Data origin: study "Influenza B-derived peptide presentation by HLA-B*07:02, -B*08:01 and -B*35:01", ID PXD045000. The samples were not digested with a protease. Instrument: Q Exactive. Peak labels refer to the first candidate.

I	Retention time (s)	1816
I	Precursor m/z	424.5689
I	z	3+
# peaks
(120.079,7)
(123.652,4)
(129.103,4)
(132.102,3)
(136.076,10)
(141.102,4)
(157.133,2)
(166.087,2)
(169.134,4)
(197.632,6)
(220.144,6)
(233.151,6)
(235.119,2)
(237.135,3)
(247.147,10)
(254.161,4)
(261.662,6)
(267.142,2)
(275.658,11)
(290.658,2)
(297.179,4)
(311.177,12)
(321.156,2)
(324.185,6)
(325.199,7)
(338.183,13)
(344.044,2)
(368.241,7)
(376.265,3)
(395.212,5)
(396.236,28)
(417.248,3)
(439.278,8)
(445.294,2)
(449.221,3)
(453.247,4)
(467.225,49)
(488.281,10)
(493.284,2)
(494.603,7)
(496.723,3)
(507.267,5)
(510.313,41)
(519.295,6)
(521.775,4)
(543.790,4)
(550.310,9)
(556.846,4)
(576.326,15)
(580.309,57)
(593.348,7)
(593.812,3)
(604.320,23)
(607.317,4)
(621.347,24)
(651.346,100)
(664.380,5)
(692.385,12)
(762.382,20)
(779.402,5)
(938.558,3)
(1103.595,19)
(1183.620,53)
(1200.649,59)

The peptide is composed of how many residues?
It contains 11 residues.

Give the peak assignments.
136.076 -> Y immonium, 141.102 -> a2+, 247.147 -> b5++, 254.161 -> internal-PR, 290.658 -> y4++, 311.177 -> b6++, 321.156 -> y2-NH3+, 325.199 -> b3+, 338.183 -> y2+, 368.241 -> a4+, 396.236 -> b4+, 467.225 -> y3+, 493.284 -> b5+, 543.790 -> y9-NH3++, 550.310 -> internal-PRAPQ, 580.309 -> y4+, 593.348 -> a6+, 604.320 -> b6-NH3+, 621.347 -> b6+, 651.346 -> y5+, 692.385 -> b7+, 762.382 -> y6-NH3+, 779.402 -> y6+, 1103.595 -> y9+, 1183.620 -> y10-NH3+, 1200.649 -> y10+

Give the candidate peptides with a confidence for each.
APRAPQALERY 99%

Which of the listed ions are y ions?
y2, y3, y4, y5, y6, y9 and y10.

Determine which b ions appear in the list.
b3, b4, b5, b6 and b7.

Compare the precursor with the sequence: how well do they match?
The computed m/z is 424.5667; the error is therefore +5.2 ppm.

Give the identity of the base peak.
The identity of the m/z 651.346 peak is y5+: the last 5 residues (ALERY), charge 1+.